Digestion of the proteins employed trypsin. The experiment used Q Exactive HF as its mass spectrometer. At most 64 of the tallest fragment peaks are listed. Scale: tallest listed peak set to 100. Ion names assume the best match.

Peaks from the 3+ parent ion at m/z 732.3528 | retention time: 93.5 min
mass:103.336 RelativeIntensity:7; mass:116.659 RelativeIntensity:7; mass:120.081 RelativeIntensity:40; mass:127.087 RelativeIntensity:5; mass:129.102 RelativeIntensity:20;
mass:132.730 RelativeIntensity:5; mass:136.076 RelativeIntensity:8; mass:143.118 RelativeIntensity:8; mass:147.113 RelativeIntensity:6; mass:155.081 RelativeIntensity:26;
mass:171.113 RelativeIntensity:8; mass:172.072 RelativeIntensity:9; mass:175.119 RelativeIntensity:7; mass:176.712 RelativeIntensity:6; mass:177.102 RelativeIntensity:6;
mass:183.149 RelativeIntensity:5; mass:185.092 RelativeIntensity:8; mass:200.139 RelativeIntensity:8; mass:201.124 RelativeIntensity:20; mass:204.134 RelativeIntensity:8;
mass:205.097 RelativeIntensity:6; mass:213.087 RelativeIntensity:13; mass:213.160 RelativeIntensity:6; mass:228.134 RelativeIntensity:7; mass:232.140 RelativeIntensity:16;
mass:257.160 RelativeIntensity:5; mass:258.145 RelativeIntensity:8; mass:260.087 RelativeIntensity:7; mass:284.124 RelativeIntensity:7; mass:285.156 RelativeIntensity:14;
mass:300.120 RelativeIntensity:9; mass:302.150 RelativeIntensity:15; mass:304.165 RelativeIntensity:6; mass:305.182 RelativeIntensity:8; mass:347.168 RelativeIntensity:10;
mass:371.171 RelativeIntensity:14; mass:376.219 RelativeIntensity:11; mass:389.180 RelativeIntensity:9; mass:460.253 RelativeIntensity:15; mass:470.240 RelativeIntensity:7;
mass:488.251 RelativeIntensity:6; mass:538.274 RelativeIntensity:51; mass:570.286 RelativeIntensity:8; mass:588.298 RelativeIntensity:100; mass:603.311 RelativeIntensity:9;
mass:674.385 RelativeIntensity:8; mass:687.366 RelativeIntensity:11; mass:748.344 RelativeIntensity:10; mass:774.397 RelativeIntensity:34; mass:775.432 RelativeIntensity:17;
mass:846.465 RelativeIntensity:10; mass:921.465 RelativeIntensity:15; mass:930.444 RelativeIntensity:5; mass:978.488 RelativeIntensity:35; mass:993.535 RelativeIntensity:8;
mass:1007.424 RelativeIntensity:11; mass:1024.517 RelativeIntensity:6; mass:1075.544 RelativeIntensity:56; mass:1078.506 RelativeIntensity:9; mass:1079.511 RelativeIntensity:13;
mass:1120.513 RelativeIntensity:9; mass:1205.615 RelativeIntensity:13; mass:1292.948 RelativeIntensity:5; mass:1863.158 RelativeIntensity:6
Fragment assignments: no ion series assigned
Top candidate: no reliable match
Precursor neutral mass: 2194.037 Da